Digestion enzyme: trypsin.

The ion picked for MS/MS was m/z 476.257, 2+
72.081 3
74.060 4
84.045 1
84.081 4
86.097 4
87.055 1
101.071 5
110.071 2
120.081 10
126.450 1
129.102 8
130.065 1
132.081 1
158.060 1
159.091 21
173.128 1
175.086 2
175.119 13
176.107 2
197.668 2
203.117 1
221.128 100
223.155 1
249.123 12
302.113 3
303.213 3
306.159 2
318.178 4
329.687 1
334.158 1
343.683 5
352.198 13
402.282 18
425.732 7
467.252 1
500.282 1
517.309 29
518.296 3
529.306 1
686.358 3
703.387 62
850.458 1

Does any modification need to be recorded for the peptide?
Negative.

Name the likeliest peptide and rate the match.
TFWDVKR (99%)

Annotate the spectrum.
{"72.081": "imm V", "74.060": "a1", "84.081": "imm K-17", "120.081": "imm F", "159.091": "imm W", "175.119": "y1", "221.128": "a2", "249.123": "b2", "302.113": "WD internal", "303.213": "y2", "306.159": "FW-28 internal", "334.158": "FW internal", "343.683": "y5-17(2+)", "352.198": "y5(2+)", "402.282": "y3", "425.732": "y6(2+)", "467.252": "p-18(2+)", "500.282": "y4-17", "517.309": "y4", "686.358": "y5-17", "703.387": "y5", "850.458": "y6"}

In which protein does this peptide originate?
Glycosyl transferase family 1 domain-containing protein (SMACR_05699, A0A8S8ZNX9), residues 327 to 333.

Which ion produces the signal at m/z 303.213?
m/z 303.213 is identified as y2, representing the last 2 residues (KR), charge 1+.

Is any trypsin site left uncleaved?
1, on the C-terminal side of K6.

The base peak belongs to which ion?
The m/z 221.128 peak is a2, meaning the first 2 residues (TF), charge 1+, minus CO.